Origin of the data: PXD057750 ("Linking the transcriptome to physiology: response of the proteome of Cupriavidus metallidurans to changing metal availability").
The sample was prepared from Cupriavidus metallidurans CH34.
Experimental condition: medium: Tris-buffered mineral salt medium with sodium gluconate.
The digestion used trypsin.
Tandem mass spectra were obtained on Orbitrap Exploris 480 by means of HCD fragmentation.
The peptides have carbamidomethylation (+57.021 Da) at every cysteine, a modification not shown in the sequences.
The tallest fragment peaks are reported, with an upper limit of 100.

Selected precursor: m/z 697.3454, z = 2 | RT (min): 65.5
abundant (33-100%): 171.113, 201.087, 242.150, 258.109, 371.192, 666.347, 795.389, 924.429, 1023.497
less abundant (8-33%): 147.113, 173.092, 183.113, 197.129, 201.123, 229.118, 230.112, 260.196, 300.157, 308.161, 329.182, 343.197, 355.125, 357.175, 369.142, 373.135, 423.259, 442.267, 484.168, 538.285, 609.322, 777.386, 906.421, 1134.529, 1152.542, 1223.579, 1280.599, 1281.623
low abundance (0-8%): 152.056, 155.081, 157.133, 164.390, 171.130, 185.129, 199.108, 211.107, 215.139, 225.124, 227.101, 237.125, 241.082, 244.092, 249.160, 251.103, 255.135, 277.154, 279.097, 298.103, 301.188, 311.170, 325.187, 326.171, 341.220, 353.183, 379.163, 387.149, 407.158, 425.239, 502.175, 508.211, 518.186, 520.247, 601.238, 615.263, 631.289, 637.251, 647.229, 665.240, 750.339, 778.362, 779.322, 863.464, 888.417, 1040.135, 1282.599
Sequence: LGAEVEEGADYLK
How sure: 0.99
Modifications: none
Elemental formula: C61H96N14O23
Precursor error: -0.7 ppm
Explained intensity: 75%
Cleavages seen: 12 of 12
Species: Cupriavidus metallidurans
Measured neutral mass: 1392.676 Da
Residues the ladder does not order: none
Assigned peaks:
  147.113 y1
  171.113 b2
  173.092 internal AE-CO
  201.087 internal AE
  201.123 internal EV-CO
  211.107 internal EV-H2O
  229.118 internal EV
  242.150 b3
  244.092 internal GAD
  249.160 internal YL-CO
  251.103 internal DY-CO
  258.109 internal GAE
  260.196 y2
  277.154 internal YL
  279.097 internal DY
  300.157 internal AEV
  343.197 a4
  353.183 b4-H2O
  357.175 internal GAEV
  371.192 b4
  373.135 internal EGAD
  387.149 internal EEGA
  407.158 internal GADY
  423.259 y3
  538.285 y4
  609.322 y5
  666.347 y6
  778.362 y7-NH3
  795.389 y7
  906.421 y8-H2O
  924.429 y8
  1023.497 y9
  1134.529 y10-H2O
  1152.542 y10
  1223.579 y11
  1280.599 y12